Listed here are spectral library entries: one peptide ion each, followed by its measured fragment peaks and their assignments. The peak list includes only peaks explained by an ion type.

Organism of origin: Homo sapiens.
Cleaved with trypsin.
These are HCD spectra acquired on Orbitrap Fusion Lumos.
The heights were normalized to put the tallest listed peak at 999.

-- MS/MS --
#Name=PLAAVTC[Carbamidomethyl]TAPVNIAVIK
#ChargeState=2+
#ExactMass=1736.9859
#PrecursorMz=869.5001
m/z|I|Annotation
147.112|152|y1
183.149|559|a2
211.144|529|b2
228.134|77|NI internal
260.196|103|y2
282.181|999|b3
311.171|241|PVN internal
325.223|211|a4
353.218|970|b4
424.252|104|PVNI internal
430.302|164|y4
452.287|223|b5
495.292|222|PVNIA internal
535.322|72|b6-18
543.387|72|y5
553.333|83|b6
594.360|203|PVNIAV internal
657.429|112|y6
853.549|457|y8
867.435|83|b9-18
885.447|144|b9
924.585|222|y9
1025.631|187|y10
1185.662|213|y11
1195.606|146|b12
1286.709|481|y12
1385.776|131|y13
Est. probability: 0.99

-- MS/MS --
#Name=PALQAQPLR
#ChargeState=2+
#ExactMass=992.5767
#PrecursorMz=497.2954
m/z|I|Annotation
101.071|100|imm(Q)
141.103|670|a2
157.134|74|AL-28 internal
158.093|103|y1-17
169.097|999|b2
175.119|347|y1
183.149|42|PL-28 internal
185.129|42|AL internal
200.103|38|QA internal
211.144|38|PL internal
242.150|72|LQ internal
271.176|38|y2-17
282.182|202|b3
313.188|57|ALQ internal
368.231|228|y3-17
385.257|261|y3
410.241|68|b4
513.315|149|y4
584.353|654|y5
695.385|191|y6-17
712.412|757|y6
808.466|39|y7-17
825.495|863|y7
879.503|61|y8-17
896.532|710|y8
Est. probability: 0.99

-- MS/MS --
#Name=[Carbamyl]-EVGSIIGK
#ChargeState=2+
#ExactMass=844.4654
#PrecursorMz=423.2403
m/z|I|Annotation
102.055|668|imm(E)
129.102|253|y1-18
130.086|80|y1-17
143.118|58|IG-28 internal
145.061|577|a1
147.113|173|y1
157.097|39|VG internal
171.113|35|IG internal
173.056|999|b1
173.129|89|SI-28 internal
183.113|264|SI-18 internal
186.124|138|y2-18
201.123|192|SI internal
204.134|606|y2
240.134|322|GSI-18 internal
244.129|103|a2
258.145|188|GSI internal
272.124|47|b2
317.219|459|y3
357.213|81|VGSI internal
371.229|60|GSII internal
430.302|79|y4
517.335|53|y5
556.345|43|y6-18
574.356|380|y6
673.422|164|y7
Est. probability: 0.90